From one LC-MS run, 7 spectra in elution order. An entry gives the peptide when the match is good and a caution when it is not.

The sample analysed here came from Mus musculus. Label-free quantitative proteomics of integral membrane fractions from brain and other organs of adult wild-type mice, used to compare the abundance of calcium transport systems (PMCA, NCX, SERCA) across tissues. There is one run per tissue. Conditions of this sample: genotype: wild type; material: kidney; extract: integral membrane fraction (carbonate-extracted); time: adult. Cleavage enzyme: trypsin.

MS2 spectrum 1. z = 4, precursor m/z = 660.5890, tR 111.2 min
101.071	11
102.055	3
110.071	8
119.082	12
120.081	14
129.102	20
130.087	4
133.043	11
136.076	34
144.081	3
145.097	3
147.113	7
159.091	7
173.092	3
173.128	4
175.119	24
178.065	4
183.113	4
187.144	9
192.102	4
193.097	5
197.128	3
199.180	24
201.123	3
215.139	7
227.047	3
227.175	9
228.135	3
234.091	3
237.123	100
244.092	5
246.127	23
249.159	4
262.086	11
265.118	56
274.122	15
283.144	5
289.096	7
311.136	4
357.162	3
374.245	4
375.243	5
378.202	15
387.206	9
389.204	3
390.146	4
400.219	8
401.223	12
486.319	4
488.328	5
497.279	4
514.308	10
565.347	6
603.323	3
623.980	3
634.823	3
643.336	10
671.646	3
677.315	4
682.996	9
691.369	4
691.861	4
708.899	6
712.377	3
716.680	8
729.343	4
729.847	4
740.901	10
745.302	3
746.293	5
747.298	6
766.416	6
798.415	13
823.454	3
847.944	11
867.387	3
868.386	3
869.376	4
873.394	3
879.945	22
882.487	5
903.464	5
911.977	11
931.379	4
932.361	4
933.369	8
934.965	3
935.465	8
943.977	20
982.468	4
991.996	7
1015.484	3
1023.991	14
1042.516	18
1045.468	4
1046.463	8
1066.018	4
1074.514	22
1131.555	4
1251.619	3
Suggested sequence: TYIITC[+57.0215]QYDVLRDDGLM[+15.9949]YVKR as its M+1 isotope
Confidence in the match: 0.90
Peaks accounted for:
* 101.071 = immonium Q
* 133.043 = immonium C(cam)
* 136.076 = immonium Y
* 175.119 = y1
* 187.144 = IT-CO internal
* 197.128 = IT-H2O internal
* 199.180 = II-CO internal
* 215.139 = IT internal
* 227.175 = II internal
* 234.091 = TC[+57.0215]-CO internal
* 237.123 = a2
* 262.086 = TC[+57.0215] internal
* 265.118 = b2
* 289.096 = C[+57.0215]Q internal
* 378.202 = b3
* 390.146 = TC[+57.0215]Q internal
* 565.347 = y4
* 634.823 = y10^2
* 682.996 = y16^3
* 691.369 = y11^2
* 708.899 = y12-CH4SO^2
* 712.377 = y5
* 716.680 = y17^3
* 740.901 = y12^2
* 766.416 = y13-CH4SO^2
* 798.415 = y13^2
* 847.944 = y14-CH4SO^2
* 879.945 = y14^2
* 882.487 = y7
* 911.977 = y15-CH4SO^2
* 934.965 = y15-H2O^2
* 935.465 = y15-NH3^2
* 943.977 = y15^2
* 991.996 = y16-CH4SO^2
* 1015.484 = y16-NH3^2
* 1023.991 = y16^2
* 1042.516 = y17-CH4SO^2
* 1074.514 = y17^2
* 1251.619 = y10-NH3

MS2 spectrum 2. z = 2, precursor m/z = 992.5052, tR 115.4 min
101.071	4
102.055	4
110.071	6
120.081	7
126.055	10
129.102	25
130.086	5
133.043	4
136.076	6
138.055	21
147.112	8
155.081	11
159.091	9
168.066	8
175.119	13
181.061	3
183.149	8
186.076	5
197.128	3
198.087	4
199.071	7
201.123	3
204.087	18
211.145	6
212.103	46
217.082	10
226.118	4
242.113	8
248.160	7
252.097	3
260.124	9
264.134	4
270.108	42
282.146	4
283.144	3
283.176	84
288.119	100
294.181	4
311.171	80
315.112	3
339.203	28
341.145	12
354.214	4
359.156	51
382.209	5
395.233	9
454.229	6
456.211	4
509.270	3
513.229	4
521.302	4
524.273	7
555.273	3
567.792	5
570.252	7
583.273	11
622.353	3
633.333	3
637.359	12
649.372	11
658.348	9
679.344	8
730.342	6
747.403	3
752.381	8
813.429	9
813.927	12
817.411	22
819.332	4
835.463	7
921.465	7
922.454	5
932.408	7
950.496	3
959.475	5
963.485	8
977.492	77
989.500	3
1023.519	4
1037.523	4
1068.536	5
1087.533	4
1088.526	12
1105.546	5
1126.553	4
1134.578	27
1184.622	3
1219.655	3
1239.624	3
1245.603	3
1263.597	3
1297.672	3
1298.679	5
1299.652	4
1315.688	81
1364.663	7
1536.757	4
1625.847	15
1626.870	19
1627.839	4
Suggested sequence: [+27.9949]-TSAAPGGVPLQPQDLEFTK
Confidence in the match: 0.90
Peaks accounted for:
* 101.071 = immonium Q
* 102.055 = a1
* 120.081 = immonium F
* 129.102 = y1-H2O
* 130.086 = y1-NH3
* 147.112 = y1
* 155.081 = PG internal
* 183.149 = PL-CO internal
* 197.128 = VP internal
* 199.071 = b2-H2O
* 211.145 = PL internal
* 212.103 = PGG internal
* 217.082 = b2
* 226.118 = QP internal
* 248.160 = y2
* 260.124 = a3
* 270.108 = b3-H2O
* 288.119 = b3
* 311.171 = PGGV internal
* 339.203 = PLQ internal
* 341.145 = b4-H2O
* 359.156 = b4
* 395.233 = y3
* 454.229 = PQDL internal
* 456.211 = b5
* 513.229 = b6
* 524.273 = y4
* 570.252 = b7
* 583.273 = PQDLE internal
* 637.359 = y5
* 658.348 = y11^2
* 679.344 = PLQPQD internal
* 730.342 = PQDLEF internal
* 752.381 = y6
* 813.429 = y15^2
* 813.927 = y15^2 M+1
* 959.475 = y8-H2O
* 977.492 = y8
* 989.500 = b11-H2O
* 1087.533 = b12-NH3
* 1088.526 = y9-NH3
* 1105.546 = y9
* 1297.672 = y11-H2O
* 1315.688 = y11
* 1625.847 = y15

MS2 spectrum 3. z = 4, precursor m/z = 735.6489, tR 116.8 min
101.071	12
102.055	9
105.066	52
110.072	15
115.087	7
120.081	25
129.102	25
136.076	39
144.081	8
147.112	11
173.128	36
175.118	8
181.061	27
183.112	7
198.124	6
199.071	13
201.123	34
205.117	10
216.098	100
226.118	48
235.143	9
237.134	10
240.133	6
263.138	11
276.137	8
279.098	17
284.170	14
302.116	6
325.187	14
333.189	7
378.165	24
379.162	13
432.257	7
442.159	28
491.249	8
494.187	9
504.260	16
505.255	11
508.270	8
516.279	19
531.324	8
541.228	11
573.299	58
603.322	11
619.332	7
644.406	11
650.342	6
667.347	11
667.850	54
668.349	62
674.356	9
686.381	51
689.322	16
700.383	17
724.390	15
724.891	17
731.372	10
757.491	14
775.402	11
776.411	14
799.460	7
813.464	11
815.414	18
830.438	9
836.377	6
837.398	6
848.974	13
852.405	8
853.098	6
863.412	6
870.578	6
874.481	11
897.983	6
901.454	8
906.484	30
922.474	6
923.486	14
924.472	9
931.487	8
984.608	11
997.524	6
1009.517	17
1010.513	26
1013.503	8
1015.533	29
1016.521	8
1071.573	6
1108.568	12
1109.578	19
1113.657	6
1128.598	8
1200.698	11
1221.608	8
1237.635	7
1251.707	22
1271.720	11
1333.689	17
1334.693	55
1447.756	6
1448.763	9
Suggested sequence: TVEKEILSDIN[+0.9840]GIM[+15.9949]KPGLNAILGPTGGGK
Confidence in the match: 0.90
Peaks accounted for:
* 102.055 = immonium E
* 129.102 = y1-H2O
* 147.112 = y1
* 173.128 = a2
* 183.112 = b2-H2O
* 201.123 = b2
* 216.098 = TGG internal
* 508.270 = b9^2
* 516.279 = y6
* 573.299 = y7
* 686.381 = y8
* 700.383 = b6
* 799.460 = y9
* 813.464 = b7
* 848.974 = y18^2
* 874.481 = y19-CH4SO^2
* 897.983 = y19-NH3^2
* 906.484 = y19^2
* 997.524 = b9-H2O
* 1015.533 = b9
* 1128.598 = b10
* 1251.707 = y14

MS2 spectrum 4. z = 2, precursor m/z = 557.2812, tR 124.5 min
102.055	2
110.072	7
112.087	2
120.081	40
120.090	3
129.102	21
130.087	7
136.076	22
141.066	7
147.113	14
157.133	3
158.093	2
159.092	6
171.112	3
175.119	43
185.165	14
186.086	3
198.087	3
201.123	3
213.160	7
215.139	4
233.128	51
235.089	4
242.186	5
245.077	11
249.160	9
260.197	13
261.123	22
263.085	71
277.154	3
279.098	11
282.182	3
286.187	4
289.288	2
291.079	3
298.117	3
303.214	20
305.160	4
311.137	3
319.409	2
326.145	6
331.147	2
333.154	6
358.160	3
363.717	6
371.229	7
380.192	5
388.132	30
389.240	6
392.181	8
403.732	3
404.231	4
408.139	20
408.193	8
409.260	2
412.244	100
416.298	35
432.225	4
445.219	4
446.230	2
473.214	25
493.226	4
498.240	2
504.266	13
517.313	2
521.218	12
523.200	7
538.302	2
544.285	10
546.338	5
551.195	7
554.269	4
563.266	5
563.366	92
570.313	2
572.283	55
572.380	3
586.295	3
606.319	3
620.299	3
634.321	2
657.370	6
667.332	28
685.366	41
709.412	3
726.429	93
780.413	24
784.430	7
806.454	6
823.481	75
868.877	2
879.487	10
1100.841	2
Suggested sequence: C[+39.9949]FPYFLKR
Confidence in the match: 0.75
Peaks accounted for:
* 112.087 = immonium R-NH3
* 120.081 = immonium F
* 136.076 = immonium Y
* 158.093 = y1-NH3
* 175.119 = y1
* 233.128 = PY-CO internal
* 242.186 = LK internal
* 261.123 = PY internal
* 263.085 = a2
* 286.187 = y2-NH3
* 291.079 = b2
* 303.214 = y2
* 311.137 = YF internal
* 363.717 = y5^2
* 388.132 = b3
* 403.732 = y6-NH3^2
* 408.193 = FPY internal
* 412.244 = y6^2
* 416.298 = y3
* 523.200 = a4
* 546.338 = y4-NH3
* 551.195 = b4
* 563.366 = y4
* 726.429 = y5
* 806.454 = y6-NH3
* 823.481 = y6

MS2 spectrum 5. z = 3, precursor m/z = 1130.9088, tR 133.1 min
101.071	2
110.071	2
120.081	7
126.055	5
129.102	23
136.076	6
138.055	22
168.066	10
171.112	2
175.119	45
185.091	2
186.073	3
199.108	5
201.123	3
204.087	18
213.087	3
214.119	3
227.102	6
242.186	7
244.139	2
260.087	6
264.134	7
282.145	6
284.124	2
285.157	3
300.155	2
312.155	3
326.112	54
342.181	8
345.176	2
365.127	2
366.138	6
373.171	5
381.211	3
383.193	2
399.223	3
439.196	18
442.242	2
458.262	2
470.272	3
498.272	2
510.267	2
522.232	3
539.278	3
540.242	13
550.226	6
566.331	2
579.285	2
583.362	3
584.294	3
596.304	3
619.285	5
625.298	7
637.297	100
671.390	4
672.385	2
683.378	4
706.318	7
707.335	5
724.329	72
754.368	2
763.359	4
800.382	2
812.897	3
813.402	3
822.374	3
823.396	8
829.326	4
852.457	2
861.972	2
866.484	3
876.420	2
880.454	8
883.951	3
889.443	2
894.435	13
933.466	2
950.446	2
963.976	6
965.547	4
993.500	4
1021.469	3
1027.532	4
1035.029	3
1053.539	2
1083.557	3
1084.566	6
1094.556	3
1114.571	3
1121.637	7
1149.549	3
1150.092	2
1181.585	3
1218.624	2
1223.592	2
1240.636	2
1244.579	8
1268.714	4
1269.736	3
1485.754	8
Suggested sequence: LKPPFPADVGVFGC[+57.0215]PTTVANVETVAVSPTIC[+47.9847]R
Confidence in the match: 0.90
Peaks accounted for:
* 120.081 = immonium F
* 171.112 = VA internal
* 175.119 = y1
* 185.091 = SP internal
* 199.108 = PT internal
* 201.123 = TV internal
* 214.119 = NV internal
* 242.186 = b2
* 282.145 = PTT-H2O internal
* 284.124 = PAD internal
* 285.157 = VAN internal
* 300.155 = PTT internal
* 326.112 = y2
* 342.181 = PPF internal
* 365.127 = FGC[+57.0215] internal
* 383.193 = PADV internal
* 399.223 = PTTV internal
* 439.196 = y3
* 470.272 = KPPF internal
* 510.267 = PPFPA internal
* 522.232 = y4-H2O
* 539.278 = PADVGV internal
* 540.242 = y4
* 566.331 = b5-NH3
* 583.362 = b5
* 619.285 = y5-H2O
* 625.298 = PPFPAD internal
* 637.297 = y5
* 706.318 = y6-H2O
* 724.329 = y6
* 754.368 = y14^2
* 823.396 = y7
* 866.484 = b8
* 876.420 = y8-H2O
* 883.951 = b17-H2O^2
* 894.435 = y8
* 965.547 = b9
* 993.500 = y9
* 1035.029 = b20^2
* 1084.566 = b21^2
* 1094.556 = y10
* 1121.637 = b11
* 1223.592 = y11
* 1240.636 = b24-NH3^2
* 1268.714 = b12
* 1485.754 = b14

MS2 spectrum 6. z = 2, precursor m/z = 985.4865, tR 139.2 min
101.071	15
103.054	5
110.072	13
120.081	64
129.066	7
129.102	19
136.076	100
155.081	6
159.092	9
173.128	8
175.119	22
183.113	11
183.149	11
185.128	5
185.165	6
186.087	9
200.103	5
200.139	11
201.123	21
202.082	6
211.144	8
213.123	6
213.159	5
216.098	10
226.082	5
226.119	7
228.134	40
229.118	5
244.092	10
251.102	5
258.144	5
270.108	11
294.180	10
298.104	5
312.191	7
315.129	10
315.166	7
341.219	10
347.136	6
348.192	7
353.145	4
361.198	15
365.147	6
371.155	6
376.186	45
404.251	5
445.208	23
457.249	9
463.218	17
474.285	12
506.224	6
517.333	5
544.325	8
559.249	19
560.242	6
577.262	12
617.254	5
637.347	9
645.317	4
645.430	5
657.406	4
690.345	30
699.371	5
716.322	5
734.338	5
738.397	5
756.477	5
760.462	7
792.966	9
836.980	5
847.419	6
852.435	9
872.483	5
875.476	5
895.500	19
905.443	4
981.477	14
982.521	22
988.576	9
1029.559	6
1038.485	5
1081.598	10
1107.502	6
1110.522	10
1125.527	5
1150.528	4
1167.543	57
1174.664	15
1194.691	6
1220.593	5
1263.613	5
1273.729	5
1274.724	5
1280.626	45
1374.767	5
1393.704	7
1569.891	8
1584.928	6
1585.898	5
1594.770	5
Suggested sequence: [+27.9949]-ALYSNILGEENTYLWR
Confidence in the match: 0.90
Peaks accounted for:
* 136.076 = immonium Y
* 159.092 = immonium W
* 175.119 = y1
* 185.128 = a2
* 200.139 = NI-CO internal
* 202.082 = SN internal
* 213.123 = b2
* 216.098 = NT internal
* 226.082 = EN-H2O internal
* 228.134 = NI internal
* 244.092 = EN internal
* 251.102 = YS internal
* 315.166 = SNI internal
* 341.219 = NIL internal
* 347.136 = YSN-H2O internal
* 348.192 = a3
* 361.198 = y2
* 365.147 = YSN internal
* 376.186 = b3
* 445.208 = b4-H2O
* 463.218 = b4
* 474.285 = y3
* 559.249 = b5-H2O
* 577.262 = b5
* 637.347 = y4
* 690.345 = b6
* 738.397 = y5
* 852.435 = y6
* 981.477 = y7
* 1110.522 = y8
* 1167.543 = y9
* 1280.626 = y10
* 1393.704 = y11

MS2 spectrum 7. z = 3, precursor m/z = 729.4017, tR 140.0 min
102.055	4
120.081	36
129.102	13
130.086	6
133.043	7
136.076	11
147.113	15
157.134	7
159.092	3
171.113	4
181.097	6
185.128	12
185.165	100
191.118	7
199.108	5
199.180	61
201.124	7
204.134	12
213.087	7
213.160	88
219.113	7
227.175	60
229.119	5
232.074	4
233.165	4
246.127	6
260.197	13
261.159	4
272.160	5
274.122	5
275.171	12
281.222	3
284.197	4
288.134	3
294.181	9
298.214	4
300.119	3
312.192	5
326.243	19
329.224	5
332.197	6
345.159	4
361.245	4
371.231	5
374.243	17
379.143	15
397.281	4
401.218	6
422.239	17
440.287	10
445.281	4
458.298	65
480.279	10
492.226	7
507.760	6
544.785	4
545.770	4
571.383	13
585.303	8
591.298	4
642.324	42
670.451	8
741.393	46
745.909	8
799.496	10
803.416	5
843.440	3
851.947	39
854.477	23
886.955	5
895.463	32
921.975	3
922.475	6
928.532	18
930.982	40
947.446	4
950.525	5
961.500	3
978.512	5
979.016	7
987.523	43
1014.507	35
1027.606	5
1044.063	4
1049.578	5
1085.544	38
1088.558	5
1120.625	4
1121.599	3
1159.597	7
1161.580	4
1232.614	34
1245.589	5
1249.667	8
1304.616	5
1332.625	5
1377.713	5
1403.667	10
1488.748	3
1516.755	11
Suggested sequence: VLLASPDLQEAVEEVLPTLK plus a sodium ion in place of a proton (+21.982 Da), site not determined
Confidence in the match: 0.90
Peaks accounted for:
* 102.055 = immonium E
* 129.102 = y1-H2O
* 130.086 = y1-NH3
* 147.113 = y1
* 157.134 = LA-CO internal
* 171.113 = AV internal
* 181.097 = PT-H2O internal
* 185.128 = LA internal
* 185.165 = a2
* 199.108 = PT internal
* 199.180 = LL-CO internal
* 201.124 = DL-CO internal
* 213.087 = PD internal
* 213.160 = b2
* 227.175 = LL internal
* 229.119 = DL internal
* 260.197 = y2
* 272.160 = LAS internal
* 294.181 = LPT-H2O internal
* 298.214 = LLA internal
* 300.119 = SPD internal
* 312.192 = LPT internal
* 326.243 = b3
* 361.245 = y3
* 397.281 = b4
* 440.287 = y4-H2O
* 458.298 = y4
* 571.383 = y5
* 670.451 = y6
* 745.909 = y13^2
* 799.496 = y7
* 803.416 = y14^2
* 843.440 = y15-NH3^2
* 851.947 = y15^2
* 886.955 = y16-NH3^2
* 895.463 = y16^2
* 921.975 = y17-H2O^2
* 922.475 = y17-NH3^2
* 928.532 = y8
* 930.982 = y17^2
* 978.512 = y18-H2O^2
* 979.016 = y18-NH3^2
* 987.523 = y18^2
* 1027.606 = y9
* 1044.063 = y19^2
* 1088.558 = b10
* 1159.597 = b11
* 1249.667 = y11
* 1377.713 = y12
* 1488.748 = a14
* 1516.755 = b14